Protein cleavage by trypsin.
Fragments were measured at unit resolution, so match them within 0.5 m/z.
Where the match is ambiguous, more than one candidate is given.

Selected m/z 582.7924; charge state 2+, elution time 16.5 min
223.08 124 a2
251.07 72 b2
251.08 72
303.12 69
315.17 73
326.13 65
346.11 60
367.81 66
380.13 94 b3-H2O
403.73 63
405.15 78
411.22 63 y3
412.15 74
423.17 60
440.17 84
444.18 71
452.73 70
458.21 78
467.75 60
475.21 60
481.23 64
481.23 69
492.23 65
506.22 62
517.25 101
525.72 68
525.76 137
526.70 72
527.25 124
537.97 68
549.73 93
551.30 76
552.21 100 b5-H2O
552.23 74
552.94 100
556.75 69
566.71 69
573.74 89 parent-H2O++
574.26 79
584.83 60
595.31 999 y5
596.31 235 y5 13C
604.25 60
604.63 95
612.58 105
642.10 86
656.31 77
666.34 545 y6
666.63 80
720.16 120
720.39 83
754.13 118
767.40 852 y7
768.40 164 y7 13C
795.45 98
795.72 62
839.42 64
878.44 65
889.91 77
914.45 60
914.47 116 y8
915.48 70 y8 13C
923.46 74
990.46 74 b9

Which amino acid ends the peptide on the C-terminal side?
Arginine, symbol R.

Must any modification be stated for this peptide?
Nope.

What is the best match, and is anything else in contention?
SYFTAPSHVR - 99%

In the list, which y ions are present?
y3, y5, y6, y7 and y8.

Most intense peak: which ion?
Assignment for m/z 595.31: y5, i.e. the last 5 residues (PSHVR), charge 1+.

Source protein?
60S large subunit ribosomal protein uL24 (A0A7L5NT22), residues 17 to 26.